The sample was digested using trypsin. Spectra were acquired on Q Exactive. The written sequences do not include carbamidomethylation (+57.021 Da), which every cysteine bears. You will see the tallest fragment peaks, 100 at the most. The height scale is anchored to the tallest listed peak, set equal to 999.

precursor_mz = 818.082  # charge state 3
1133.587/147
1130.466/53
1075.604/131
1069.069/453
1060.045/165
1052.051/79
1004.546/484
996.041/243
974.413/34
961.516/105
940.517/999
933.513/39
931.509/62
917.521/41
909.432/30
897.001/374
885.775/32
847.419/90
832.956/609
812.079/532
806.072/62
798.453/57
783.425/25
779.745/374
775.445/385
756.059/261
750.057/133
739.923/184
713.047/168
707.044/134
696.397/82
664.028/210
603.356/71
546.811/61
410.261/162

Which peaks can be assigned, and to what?
- 410.261: y6++
- 546.811: y9++
- 603.356: y10++
- 696.397: y12++
- 739.923: y13++
- 775.445: y14++
- 832.956: y15++
- 897.001: y16++
- 940.517: y17++
- 1004.546: y18++
- 1069.069: y19++
- 713.047: y19+++
- 1133.587: y20++
- 756.059: y20+++
- 779.745: y21+++
- 974.413: b9
- 917.521: y7-NH3
- 1075.604: y9-NH3
- 931.509: y17-H2O++
- 996.041: y18-NH3++
- 1060.045: y19-H2O++
- 1130.466: b11-H2O
- 812.079: parent-H2O+++

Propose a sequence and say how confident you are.
DAEEQSKDASSVLGTDIVLYRR
Confidence: firm, 99%